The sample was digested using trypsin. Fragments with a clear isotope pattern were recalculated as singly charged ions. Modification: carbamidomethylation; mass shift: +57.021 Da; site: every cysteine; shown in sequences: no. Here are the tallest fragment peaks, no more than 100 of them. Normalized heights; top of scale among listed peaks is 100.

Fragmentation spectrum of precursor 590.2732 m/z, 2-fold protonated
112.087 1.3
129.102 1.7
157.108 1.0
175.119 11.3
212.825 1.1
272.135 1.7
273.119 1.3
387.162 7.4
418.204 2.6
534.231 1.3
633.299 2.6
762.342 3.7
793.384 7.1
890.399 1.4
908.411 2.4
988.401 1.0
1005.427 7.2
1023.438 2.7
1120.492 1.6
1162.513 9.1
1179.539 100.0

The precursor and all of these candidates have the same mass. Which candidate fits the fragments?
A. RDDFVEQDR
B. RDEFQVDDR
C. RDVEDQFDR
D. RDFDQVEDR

Option A. The b and y ions that match come to 12 for A, 6 for B, 6 for C and 7 for D.

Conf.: high, 99%
Labelled peaks: imm(R-NH3) (112.087) | y1-H2O+ (157.108) | y1+ (175.119) | b2+ (272.135) | y2-NH3+ (273.119) | b3+ (387.162) | y3+ (418.204) | b4+ (534.231) | b5+ (633.299) | b6+ (762.342) | y6+ (793.384) | b7+ (890.399) | y7+ (908.411) | b8-NH3+ (988.401) | b8+ (1005.427) | y8+ (1023.438) | precursor+ (1179.539)